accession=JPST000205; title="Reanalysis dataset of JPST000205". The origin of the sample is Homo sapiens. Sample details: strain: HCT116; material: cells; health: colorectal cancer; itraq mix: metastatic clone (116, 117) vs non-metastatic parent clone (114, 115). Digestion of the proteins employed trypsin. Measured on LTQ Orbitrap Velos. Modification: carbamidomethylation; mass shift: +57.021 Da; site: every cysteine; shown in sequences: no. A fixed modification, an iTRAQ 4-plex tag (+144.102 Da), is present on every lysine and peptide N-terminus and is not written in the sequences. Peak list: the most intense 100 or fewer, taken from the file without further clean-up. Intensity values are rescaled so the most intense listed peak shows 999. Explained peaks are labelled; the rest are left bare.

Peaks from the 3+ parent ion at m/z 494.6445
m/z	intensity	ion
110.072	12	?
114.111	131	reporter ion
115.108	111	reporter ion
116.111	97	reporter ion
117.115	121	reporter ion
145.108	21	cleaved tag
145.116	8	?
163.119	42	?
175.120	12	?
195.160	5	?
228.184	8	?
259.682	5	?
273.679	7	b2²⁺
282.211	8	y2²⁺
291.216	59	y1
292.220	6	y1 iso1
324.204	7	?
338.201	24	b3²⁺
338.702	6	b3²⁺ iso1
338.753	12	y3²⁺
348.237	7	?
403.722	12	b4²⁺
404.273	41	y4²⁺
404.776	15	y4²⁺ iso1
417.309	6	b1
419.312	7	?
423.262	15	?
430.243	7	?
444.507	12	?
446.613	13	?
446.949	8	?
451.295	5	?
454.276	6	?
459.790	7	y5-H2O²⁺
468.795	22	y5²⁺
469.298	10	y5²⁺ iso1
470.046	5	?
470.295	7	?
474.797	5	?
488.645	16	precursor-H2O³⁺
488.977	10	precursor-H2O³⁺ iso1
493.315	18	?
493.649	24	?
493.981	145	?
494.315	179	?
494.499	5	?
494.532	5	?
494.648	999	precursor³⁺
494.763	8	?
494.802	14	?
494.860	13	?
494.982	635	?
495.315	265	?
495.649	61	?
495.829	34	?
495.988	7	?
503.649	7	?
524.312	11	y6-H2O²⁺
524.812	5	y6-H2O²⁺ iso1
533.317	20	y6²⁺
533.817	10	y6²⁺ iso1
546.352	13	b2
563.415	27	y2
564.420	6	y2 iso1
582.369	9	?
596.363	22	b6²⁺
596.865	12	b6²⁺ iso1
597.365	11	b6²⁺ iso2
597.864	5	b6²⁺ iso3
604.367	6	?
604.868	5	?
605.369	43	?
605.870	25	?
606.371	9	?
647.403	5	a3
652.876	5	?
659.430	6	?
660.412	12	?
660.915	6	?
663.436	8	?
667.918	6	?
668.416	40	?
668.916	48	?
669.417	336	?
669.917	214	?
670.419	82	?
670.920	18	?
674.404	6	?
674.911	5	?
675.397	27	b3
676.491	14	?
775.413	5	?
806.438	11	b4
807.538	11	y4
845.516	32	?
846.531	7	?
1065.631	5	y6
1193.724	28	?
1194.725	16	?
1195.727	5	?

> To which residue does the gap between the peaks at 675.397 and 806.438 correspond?
It works out to 131.041, which fits methionine (M) (residue mass 131.040).

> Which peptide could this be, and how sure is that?
KEEMLKK
Confidence: 0.99

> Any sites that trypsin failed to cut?
The count is 2, after K1 and K6.

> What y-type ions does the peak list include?
y1, y2, y3, y4, y5 and y6.

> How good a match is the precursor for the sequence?
Calculation gives m/z 494.6451, hence an error of -1.2 ppm.